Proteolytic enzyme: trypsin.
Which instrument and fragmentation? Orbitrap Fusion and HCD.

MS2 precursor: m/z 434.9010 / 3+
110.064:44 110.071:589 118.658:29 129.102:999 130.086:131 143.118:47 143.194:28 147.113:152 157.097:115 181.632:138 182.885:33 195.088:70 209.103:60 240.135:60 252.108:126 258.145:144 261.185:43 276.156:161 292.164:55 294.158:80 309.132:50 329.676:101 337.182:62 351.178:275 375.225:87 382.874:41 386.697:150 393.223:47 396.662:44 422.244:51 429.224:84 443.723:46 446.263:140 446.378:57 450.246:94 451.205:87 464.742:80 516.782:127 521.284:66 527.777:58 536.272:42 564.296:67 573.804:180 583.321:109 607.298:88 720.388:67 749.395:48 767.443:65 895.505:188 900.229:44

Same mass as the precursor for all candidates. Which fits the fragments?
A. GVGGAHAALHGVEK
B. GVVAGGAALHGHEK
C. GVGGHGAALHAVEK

Choice C (GVGGHGAALHAVEK). How many b and y ions match? 7 for A, 7 for B and 15 for C.

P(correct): 99%
Peak annotations:
- 110.071: immonium H
- 129.102: a(2)
- 130.086: y(1)-17
- 147.113: y(1)
- 157.097: b(2)
- 195.088: int GH
- 209.103: int HA
- 252.108: int GGH
- 258.145: y(2)-18
- 276.156: y(2)
- 292.164: y(5)^2
- 309.132: int GGHG
- 351.178: int VGGH
- 375.225: y(3)
- 382.874: y(12)^3
- 393.223: int AALH
- 429.224: b(10)^2
- 446.263: y(4)
- 464.742: b(11)^2
- 516.782: y(10)^2
- 573.804: y(12)^2
- 583.321: y(5)
- 607.298: b(8)
- 720.388: b(9)
- 767.443: y(7)
- 895.505: y(9)